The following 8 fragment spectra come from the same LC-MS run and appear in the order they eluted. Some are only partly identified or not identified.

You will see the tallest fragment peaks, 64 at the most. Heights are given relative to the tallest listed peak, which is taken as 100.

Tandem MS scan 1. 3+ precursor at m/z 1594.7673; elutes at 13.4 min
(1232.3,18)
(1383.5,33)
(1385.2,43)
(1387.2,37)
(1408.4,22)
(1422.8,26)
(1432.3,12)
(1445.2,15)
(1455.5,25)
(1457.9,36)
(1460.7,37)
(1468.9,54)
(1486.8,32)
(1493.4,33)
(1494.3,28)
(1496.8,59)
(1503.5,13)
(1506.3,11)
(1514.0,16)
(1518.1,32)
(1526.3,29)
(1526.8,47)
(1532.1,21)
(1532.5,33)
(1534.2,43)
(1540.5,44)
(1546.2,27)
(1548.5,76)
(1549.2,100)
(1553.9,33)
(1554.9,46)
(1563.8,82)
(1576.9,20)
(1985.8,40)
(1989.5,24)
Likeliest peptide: none found

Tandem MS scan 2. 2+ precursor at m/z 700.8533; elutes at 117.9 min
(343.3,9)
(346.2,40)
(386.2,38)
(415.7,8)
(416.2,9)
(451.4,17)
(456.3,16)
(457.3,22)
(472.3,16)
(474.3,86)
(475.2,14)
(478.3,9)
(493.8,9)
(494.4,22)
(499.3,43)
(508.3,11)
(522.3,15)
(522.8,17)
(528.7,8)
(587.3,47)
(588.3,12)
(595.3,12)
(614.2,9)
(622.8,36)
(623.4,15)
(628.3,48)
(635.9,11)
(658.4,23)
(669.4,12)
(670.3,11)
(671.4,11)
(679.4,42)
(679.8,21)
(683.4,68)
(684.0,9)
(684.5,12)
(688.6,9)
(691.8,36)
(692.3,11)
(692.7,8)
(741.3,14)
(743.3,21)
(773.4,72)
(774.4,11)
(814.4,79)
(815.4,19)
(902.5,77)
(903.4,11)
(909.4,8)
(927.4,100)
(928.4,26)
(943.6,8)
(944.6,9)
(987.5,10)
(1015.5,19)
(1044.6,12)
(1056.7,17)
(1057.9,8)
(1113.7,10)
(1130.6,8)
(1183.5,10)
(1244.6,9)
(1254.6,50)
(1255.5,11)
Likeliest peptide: no reliable match

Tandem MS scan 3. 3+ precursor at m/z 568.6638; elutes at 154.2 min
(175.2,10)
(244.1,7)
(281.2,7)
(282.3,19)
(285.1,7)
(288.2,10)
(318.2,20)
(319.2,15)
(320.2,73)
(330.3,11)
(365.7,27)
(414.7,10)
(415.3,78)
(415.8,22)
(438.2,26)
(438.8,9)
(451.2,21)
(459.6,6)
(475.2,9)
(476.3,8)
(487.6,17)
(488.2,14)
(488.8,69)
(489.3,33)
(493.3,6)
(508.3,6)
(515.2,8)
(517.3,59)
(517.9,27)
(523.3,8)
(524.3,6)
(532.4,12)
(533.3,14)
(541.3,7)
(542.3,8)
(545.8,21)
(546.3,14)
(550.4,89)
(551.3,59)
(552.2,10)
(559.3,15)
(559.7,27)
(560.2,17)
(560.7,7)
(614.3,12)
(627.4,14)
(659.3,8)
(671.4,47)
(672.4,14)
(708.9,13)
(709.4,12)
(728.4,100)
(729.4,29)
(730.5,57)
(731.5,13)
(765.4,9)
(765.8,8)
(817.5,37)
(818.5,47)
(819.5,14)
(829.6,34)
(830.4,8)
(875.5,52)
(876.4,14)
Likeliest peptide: [TMTpro]-QLLAVFGGYYIR
How sure: high
Fragment annotation:
(175.2,10) <y1>
(244.1,7) <?>
(281.2,7) <?>
(282.3,19) <?>
(285.1,7) <?>
(288.2,10) <y2>
(318.2,20) <?>
(319.2,15) <?>
(320.2,73) <?>
(330.3,11) <?>
(365.7,27) <?>
(414.7,10) <?>
(415.3,78) <?>
(415.8,22) <?>
(438.2,26) <y7++>
(438.8,9) <?>
(451.2,21) <y3>
(459.6,6) <?>
(475.2,9) <?>
(476.3,8) <?>
(487.6,17) <?>
(488.2,14) <y8++>
(488.8,69) <b6++>
(489.3,33) <?>
(493.3,6) <?>
(508.3,6) <b7-H2O++>
(515.2,8) <?>
(517.3,59) <b7++>
(517.9,27) <?>
(523.3,8) <y9++>
(524.3,6) <?>
(532.4,12) <?>
(533.3,14) <?>
(541.3,7) <?>
(542.3,8) <?>
(545.8,21) <b8++>
(546.3,14) <b2>
(550.4,89) <?>
(551.3,59) <?>
(552.2,10) <?>
(559.3,15) <?>
(559.7,27) <?>
(560.2,17) <?>
(560.7,7) <?>
(614.3,12) <y4>
(627.4,14) <b9++>
(659.3,8) <?>
(671.4,47) <y5>
(672.4,14) <y5 13C>
(708.9,13) <b10++>
(709.4,12) <?>
(728.4,100) <y6>
(729.4,29) <y6 13C>
(730.5,57) <b4>
(731.5,13) <b4 13C>
(765.4,9) <b11++>
(765.8,8) <?>
(817.5,37) <?>
(818.5,47) <?>
(819.5,14) <?>
(829.6,34) <b5>
(830.4,8) <b5 13C>
(875.5,52) <y7>
(876.4,14) <y7 13C>

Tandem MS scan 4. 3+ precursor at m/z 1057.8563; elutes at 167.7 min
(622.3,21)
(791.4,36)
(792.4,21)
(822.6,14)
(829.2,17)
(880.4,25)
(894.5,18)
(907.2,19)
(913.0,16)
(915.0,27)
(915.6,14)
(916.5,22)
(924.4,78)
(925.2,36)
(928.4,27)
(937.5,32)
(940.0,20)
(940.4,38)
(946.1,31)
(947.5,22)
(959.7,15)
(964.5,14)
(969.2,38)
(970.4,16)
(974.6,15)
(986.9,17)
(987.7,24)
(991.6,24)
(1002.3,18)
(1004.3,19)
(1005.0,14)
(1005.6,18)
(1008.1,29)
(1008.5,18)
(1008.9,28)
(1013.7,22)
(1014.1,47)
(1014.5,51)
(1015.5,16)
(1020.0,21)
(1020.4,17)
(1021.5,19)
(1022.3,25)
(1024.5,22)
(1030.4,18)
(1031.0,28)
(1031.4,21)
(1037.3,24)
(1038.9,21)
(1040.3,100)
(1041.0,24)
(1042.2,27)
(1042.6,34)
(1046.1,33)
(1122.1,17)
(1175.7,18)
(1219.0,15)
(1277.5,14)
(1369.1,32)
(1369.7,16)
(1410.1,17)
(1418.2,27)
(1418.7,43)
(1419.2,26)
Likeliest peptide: no confident match

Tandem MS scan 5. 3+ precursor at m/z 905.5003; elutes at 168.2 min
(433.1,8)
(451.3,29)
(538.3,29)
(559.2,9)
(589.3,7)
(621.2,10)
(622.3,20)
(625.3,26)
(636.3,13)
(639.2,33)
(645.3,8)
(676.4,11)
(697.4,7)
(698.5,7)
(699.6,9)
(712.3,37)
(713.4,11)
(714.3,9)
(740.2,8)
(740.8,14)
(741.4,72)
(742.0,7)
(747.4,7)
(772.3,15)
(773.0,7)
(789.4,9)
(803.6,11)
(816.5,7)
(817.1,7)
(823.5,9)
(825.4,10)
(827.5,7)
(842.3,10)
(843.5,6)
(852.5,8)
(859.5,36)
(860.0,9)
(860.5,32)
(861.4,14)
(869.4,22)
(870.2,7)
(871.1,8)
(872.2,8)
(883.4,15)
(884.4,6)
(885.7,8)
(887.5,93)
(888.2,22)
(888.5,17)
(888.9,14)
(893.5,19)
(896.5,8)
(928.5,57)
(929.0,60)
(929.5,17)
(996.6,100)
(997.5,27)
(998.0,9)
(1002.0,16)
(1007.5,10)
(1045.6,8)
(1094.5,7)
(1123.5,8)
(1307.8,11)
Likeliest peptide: [TMTpro]-TGGISYIPTLSSFNLFSSSK[TMTpro]
How sure: fairly high
Fragment annotation:
(433.1,8) <?>
(451.3,29) <y1>
(538.3,29) <y2>
(559.2,9) <?>
(589.3,7) <?>
(621.2,10) <?>
(622.3,20) <?>
(625.3,26) <y3>
(636.3,13) <?>
(639.2,33) <?>
(645.3,8) <b10-H2O++>
(676.4,11) <?>
(697.4,7) <?>
(698.5,7) <?>
(699.6,9) <?>
(712.3,37) <y4>
(713.4,11) <y4 13C>
(714.3,9) <?>
(740.2,8) <?>
(740.8,14) <?>
(741.4,72) <b12++>
(742.0,7) <?>
(747.4,7) <?>
(772.3,15) <?>
(773.0,7) <?>
(789.4,9) <?>
(803.6,11) <?>
(816.5,7) <?>
(817.1,7) <?>
(823.5,9) <?>
(825.4,10) <?>
(827.5,7) <?>
(842.3,10) <?>
(843.5,6) <?>
(852.5,8) <?>
(859.5,36) <y5>
(860.0,9) <y13++>
(860.5,32) <?>
(861.4,14) <?>
(869.4,22) <?>
(870.2,7) <?>
(871.1,8) <?>
(872.2,8) <b14++>
(883.4,15) <b6>
(884.4,6) <b6 13C>
(885.7,8) <?>
(887.5,93) <?>
(888.2,22) <?>
(888.5,17) <?>
(888.9,14) <?>
(893.5,19) <?>
(896.5,8) <?>
(928.5,57) <?>
(929.0,60) <b15++>
(929.5,17) <?>
(996.6,100) <b7>
(997.5,27) <b7 13C>
(998.0,9) <y15++>
(1002.0,16) <b16++>
(1007.5,10) <?>
(1045.6,8) <b17++>
(1094.5,7) <?>
(1123.5,8) <b19-H2O++>
(1307.8,11) <b10>

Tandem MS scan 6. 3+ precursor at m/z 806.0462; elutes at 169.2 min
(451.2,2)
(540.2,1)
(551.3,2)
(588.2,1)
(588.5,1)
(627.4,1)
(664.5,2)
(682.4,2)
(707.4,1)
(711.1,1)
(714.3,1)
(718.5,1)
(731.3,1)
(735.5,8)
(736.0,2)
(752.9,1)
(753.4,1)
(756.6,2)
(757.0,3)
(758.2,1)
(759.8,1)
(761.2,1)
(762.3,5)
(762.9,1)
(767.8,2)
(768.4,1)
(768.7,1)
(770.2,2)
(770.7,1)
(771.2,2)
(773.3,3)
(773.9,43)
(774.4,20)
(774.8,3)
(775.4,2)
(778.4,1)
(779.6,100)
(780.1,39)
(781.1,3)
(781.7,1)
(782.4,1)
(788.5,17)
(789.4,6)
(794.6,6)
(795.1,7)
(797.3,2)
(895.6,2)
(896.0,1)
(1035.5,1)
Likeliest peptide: no confident match

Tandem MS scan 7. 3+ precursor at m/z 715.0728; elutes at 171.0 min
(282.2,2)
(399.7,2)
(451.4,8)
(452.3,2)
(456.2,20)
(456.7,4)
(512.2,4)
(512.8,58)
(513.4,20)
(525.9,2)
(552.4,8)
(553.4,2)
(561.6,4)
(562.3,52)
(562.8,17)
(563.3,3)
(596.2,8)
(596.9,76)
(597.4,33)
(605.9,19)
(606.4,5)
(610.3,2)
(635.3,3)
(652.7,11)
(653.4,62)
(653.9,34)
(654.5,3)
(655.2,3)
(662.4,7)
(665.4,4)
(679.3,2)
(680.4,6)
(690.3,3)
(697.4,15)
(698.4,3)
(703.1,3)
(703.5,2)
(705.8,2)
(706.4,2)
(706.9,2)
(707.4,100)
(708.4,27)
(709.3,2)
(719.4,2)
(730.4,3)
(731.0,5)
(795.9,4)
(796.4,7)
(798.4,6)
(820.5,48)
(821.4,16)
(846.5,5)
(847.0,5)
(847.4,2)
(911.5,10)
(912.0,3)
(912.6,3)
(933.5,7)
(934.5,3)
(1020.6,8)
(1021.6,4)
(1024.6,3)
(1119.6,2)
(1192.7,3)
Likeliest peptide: [TMTpro]-TSAAYLLVSLIPSNSFR
How sure: high
Fragment annotation:
(282.2,2) <?>
(399.7,2) <?>
(451.4,8) <?>
(452.3,2) <?>
(456.2,20) <b6++>
(456.7,4) <?>
(512.2,4) <?>
(512.8,58) <b7++>
(513.4,20) <?>
(525.9,2) <?>
(552.4,8) <?>
(553.4,2) <?>
(561.6,4) <?>
(562.3,52) <b8++>
(562.8,17) <?>
(563.3,3) <?>
(596.2,8) <?>
(596.9,76) <b9-H2O++>
(597.4,33) <?>
(605.9,19) <b9++>
(606.4,5) <?>
(610.3,2) <y5>
(635.3,3) <b4>
(652.7,11) <?>
(653.4,62) <b10-H2O++>
(653.9,34) <?>
(654.5,3) <?>
(655.2,3) <?>
(662.4,7) <b10++>
(665.4,4) <?>
(679.3,2) <?>
(680.4,6) <?>
(690.3,3) <y6-NH3>
(697.4,15) <?>
(698.4,3) <?>
(703.1,3) <?>
(703.5,2) <?>
(705.8,2) <?>
(706.4,2) <?>
(706.9,2) <?>
(707.4,100) <y6>
(708.4,27) <y6 13C>
(709.3,2) <?>
(719.4,2) <?>
(730.4,3) <?>
(731.0,5) <?>
(795.9,4) <?>
(796.4,7) <?>
(798.4,6) <b5>
(820.5,48) <y7>
(821.4,16) <y7 13C>
(846.5,5) <?>
(847.0,5) <?>
(847.4,2) <?>
(911.5,10) <b6>
(912.0,3) <?>
(912.6,3) <?>
(933.5,7) <y8>
(934.5,3) <y8 13C>
(1020.6,8) <y9>
(1021.6,4) <y9 13C>
(1024.6,3) <b7>
(1119.6,2) <y10>
(1192.7,3) <b9-H2O>

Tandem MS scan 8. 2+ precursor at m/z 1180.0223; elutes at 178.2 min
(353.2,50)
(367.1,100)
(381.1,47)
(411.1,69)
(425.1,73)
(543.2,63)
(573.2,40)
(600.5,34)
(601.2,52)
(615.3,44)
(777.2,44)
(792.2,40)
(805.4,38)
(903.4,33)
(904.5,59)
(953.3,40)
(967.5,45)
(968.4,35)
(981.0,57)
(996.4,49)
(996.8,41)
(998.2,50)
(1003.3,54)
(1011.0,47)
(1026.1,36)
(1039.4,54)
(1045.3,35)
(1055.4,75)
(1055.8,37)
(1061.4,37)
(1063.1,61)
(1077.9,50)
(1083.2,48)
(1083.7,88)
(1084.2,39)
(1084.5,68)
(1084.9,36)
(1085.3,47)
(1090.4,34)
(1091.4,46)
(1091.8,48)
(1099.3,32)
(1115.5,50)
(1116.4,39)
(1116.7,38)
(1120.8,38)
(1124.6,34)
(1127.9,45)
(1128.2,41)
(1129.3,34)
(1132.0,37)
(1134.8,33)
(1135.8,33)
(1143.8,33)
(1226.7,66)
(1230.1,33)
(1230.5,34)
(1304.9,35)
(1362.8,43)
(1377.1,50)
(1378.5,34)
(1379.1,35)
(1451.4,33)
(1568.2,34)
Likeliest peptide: not identified

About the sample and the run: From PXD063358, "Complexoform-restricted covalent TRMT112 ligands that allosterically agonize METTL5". The analysed material came from Homo sapiens. Recorded for this sample: strain: Ramos; material: cells; extract: streptavidin enrichment of probe-labelled proteins (protein-directed ABPP); method: TMT multiplex, MS3, Orbitrap; multiplexed conditions: DMSO or competitors FWG-1A, FWG-1B, FWG-2A, FWG-2B (50 µM, 3 h) followed by alkyne probes FWG-3A, FWG-3B, FWG-4A, FWG-4B (10 µM, 1 h); fraction: 03. The enzyme used for digestion was trypsin. For these spectra the fragmentation method was CID. Fragment m/z values are accurate only to about 0.5.